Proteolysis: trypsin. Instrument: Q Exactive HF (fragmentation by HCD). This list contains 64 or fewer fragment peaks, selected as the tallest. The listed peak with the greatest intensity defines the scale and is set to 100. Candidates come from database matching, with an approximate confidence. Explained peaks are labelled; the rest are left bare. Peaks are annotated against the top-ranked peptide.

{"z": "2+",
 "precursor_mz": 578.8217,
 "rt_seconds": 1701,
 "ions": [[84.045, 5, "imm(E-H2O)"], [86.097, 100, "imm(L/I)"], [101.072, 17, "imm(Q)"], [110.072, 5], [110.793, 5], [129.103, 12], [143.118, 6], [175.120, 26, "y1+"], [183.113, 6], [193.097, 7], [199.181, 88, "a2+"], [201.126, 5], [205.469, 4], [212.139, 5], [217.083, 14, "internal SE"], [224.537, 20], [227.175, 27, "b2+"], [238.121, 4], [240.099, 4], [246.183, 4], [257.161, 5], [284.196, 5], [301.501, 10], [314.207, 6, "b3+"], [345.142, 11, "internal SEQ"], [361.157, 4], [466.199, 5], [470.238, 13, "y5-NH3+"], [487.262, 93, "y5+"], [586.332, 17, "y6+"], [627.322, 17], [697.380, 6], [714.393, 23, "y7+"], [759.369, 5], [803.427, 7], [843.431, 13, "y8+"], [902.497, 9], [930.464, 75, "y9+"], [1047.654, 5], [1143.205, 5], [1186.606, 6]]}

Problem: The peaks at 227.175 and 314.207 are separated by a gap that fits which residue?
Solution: The two peaks differ by 87.032; this matches serine (S), residue mass 87.032.

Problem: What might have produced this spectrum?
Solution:
1. LISEQVPSGAR (prob. 99%)

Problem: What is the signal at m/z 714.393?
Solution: What appears at m/z 714.393 is y7+, namely the last 7 residues (QVPSGAR), charge 1+.

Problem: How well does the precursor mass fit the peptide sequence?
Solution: The error is +3.5 ppm, given a calculated m/z of 578.8197.